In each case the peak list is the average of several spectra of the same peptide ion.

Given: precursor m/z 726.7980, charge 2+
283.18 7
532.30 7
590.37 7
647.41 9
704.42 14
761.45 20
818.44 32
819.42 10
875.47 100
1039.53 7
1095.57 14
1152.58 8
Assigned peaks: {"283.18": "b4-H2O+", "590.37": "y5+", "647.41": "y6+", "704.42": "y7+", "761.45": "y8+", "818.44": "y9+", "819.42": "y9+ M+1", "875.47": "y10+", "1095.57": "y12+", "1152.58": "y13+"}
Leading candidate: EGGGGGYGGGGGGGWRD
Chance of being right: 99%
Elemental formula: C59H81N21O23
Calculated mass: 1451.5814 Da
Intensity explained: 94%
Bond coverage: 8 of 16

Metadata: The sample was prepared from Zea mays. Ions fragmented via HCD. Fragment m/z values are accurate only to about 0.5.